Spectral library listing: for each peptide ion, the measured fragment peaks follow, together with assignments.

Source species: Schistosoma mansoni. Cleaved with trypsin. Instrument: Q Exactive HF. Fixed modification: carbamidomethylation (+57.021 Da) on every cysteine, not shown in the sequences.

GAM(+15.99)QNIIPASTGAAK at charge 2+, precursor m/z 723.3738
99.733 1
101.071 1 a2
120.048 1
129.102 2 y1-H2O
130.086 1 y1-NH3
147.112 4 y1
165.069 1
243.110 1 QN internal
256.129 1 PAS internal
276.100 10 b3
336.559 1
339.165 3
346.207 3 y4
351.201 1
356.191 1 QNI internal
389.585 1
390.142 2 M(+15.99)QN internal
397.537 2
397.584 3
397.626 3
397.656 4
397.681 2
447.256 2 y5
450.197 2
452.249 2
457.240 1
468.192 2
473.180 2
484.153 1
485.235 3 PASTGA internal
501.176 3 b5-NH3
503.226 2 M(+15.99)QNI internal
518.203 2 b5
534.288 6 y6
538.258 1
550.261 3
556.272 3
586.264 2
605.325 3 y7
614.261 7 b6-NH3
631.287 4 b6
653.914 2
684.365 3 y8-H2O
702.314 3
702.376 100 y8
815.461 46 y9
827.644 2
928.543 10 y10
1042.588 13 y11
1079.078 2
Probability: 0.99

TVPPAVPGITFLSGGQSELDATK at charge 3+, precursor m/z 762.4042
169.097 4 PA internal
169.133 3 VP-CO internal
171.076 2
173.128 23 a2
186.087 4 GQ internal
197.128 3 VP internal
201.123 11 b2
221.128 4
233.165 3
240.170 4
248.160 7 y2
260.196 3
266.149 12 PPA internal
268.165 6 PAV internal
319.197 11 y3
330.141 3 SGGQ internal
331.124 3
337.223 15
347.227 11
351.202 8
365.217 50 VPPA internal
369.212 2 PGIT internal
393.419 7
434.223 17 y4
448.255 2 b5-H2O
498.270 5
516.280 6 PGITF internal
519.291 14 PPAVPG internal
547.308 19 y5
565.334 5 b6
604.381 7
613.334 2
629.364 6 PGITFL internal
632.375 25
676.351 15 y6
715.412 66
733.422 40
756.431 2
774.326 3
781.423 2
852.498 4
862.480 17
865.439 2
874.413 10 y8-NH3
880.491 69
886.434 3
891.443 7 y8
948.461 30 y9
965.577 3
993.575 8
1005.482 70 y10
1033.506 3
1061.557 4
1074.507 5 y11-H2O
1075.495 8 y11-NH3
1080.608 4 b11
1092.514 100 y11
1205.600 11 y12
1453.716 4 y14
1573.540 7
1573.805 7
1720.860 3 y17
1721.880 6 b18-NH3
2276.010 2
Probability: 0.95

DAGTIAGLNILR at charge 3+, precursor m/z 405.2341
86.096 100 imm. L/I
86.132 2
86.300 2
87.055 6 imm. N
88.965 2
88.970 4
91.647 2
92.352 2
94.129 2
99.055 2
99.744 2
109.261 2
112.604 4
116.071 2
120.081 5
123.209 2
129.102 3
130.086 2
141.065 3
143.117 6
144.696 2
147.144 2
157.107 2 y1-H2O
158.092 3 y1-NH3
159.076 29 a2
175.118 30 y1
187.071 11 b2
187.143 4
189.709 2
198.114 21
200.139 4 LN-CO internal
206.437 2
228.134 2 LN internal
228.388 2
244.092 5 b3
254.150 3
271.176 6 y2-NH3
288.201 26 y2
325.187 4
327.129 22 b4-H2O
345.140 5 b4
350.625 3
362.038 3
366.141 5
392.971 4
393.016 13
393.047 11
401.287 16 y3
412.219 3
426.178 4
432.151 3
440.212 10 b5-H2O
496.680 3
498.304 19 y4-NH3
515.328 70 y4
526.297 10
588.268 4
655.849 5
685.433 33 y6
756.467 27 y7
937.328 5
949.171 5
1146.856 6
Probability: 0.99